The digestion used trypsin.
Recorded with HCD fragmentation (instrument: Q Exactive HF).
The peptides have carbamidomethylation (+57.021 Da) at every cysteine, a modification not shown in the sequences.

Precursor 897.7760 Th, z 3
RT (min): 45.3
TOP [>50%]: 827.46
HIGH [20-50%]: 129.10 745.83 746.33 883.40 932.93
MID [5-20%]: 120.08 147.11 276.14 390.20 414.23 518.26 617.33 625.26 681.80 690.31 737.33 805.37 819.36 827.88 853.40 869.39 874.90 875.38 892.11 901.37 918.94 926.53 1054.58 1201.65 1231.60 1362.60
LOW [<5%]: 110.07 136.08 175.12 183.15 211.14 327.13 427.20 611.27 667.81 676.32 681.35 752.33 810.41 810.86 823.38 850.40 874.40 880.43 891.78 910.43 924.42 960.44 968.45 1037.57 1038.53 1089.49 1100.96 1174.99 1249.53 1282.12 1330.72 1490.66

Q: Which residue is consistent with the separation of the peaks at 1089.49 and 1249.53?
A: Gap of 160.04 observed, consistent with residue mass 160.03 for cysteine (C) with carbamidomethylation.

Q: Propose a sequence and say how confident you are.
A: KTTSEEFHECLQFQVPIVQNEK
Match confidence: 0.99

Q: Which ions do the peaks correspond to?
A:
m/z 147.11: y1
m/z 390.20: y3
m/z 518.26: y4
m/z 617.33: y5
m/z 827.46: y7
m/z 414.23: y7++
m/z 926.53: y8
m/z 1054.58: y9
m/z 1201.65: y10
m/z 1231.60: y20++
m/z 1282.12: y21++
m/z 676.32: b6
m/z 823.38: b7
m/z 960.44: b8
m/z 1089.49: b9
m/z 1249.53: b10
m/z 625.26: b10++
m/z 1362.60: b11
m/z 681.80: b11++
m/z 1490.66: b12
m/z 745.83: b12++
m/z 819.36: b13++
m/z 883.40: b14++
m/z 932.93: b15++
m/z 129.10: y1-H2O
m/z 1037.57: y9-NH3
m/z 805.37: b7-H2O
m/z 737.33: b12-NH3++
m/z 810.86: b13-NH3++
m/z 874.40: b14-H2O++
m/z 874.90: b14-NH3++
m/z 924.42: b15-NH3++
m/z 891.78: prec-H2O+++
m/z 892.11: prec-NH3+++
m/z 183.15: internal-PI-CO
m/z 211.14: internal-PI
m/z 276.14: internal-QF
m/z 110.07: H immonium
m/z 120.08: F immonium
m/z 746.33: b12++ 13C

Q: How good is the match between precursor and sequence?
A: Since the calculated m/z is 897.7743, the error works out to +1.9 ppm.

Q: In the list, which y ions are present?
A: y1, y3, y4, y5, y7, y8, y9, y10, y20 and y21.

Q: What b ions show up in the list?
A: b6, b7, b8, b9, b10, b11, b12, b13, b14 and b15.